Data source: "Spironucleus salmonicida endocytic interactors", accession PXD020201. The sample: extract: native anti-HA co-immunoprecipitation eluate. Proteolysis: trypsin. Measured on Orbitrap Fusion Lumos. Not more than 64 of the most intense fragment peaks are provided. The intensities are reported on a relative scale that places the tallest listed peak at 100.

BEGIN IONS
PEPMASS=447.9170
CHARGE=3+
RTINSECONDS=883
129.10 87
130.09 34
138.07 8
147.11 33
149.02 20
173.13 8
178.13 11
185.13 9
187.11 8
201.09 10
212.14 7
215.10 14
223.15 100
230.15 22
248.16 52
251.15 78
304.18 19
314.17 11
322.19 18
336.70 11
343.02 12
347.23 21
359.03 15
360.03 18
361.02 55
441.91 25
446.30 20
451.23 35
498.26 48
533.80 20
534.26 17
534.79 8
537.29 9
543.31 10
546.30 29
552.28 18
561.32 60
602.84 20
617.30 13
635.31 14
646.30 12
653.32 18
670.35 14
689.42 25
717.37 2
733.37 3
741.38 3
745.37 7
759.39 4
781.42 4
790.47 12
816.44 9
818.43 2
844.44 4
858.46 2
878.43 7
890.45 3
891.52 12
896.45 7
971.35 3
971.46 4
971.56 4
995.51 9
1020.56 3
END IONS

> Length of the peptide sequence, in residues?
It contains 12 residues.

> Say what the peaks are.
147.11: y1 +K, 248.16: y2 +T, 347.23: y3 +V, 446.30: y4 +V, 561.32: y5 +D, 689.42: y6 +K, 790.47: y7 +T, 891.52: y8 +T, 1020.56: y9 +E, 546.30: y10++ +A, 602.84: y11++ +I, 251.15: b2 +HI, 322.19: b3 +A, 451.23: b4 +E, 552.28: b5 +T, 653.32: b6 +T, 781.42: b7 +K, 896.45: b8 +D, 995.51: b9 +V, 498.26: b9++, 129.10: y1-H2O, 130.09: y1-NH3, 230.15: y2-H2O, 543.31: y5-H2O, 336.70: y6-NH3++, 537.29: y10-H2O++, 304.18: b3-H2O, 534.26: b5-H2O, 635.31: b6-H2O, 878.43: b8-H2O, 223.15: a2, 441.91: parent-H2O+++, 185.13: IA internal, 187.11: DV-CO internal, 201.09: AE internal, 215.10: DV internal, 314.17: IAE internal

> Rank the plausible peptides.
1. HIAETTKDVVTK (prob. 99%)

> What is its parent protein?
Flagella associated protein (SS50377_18902, V6LAX1), residues 278 to 289.

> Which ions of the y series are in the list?
y1, y2, y3, y4, y5, y6, y7, y8, y9, y10 and y11.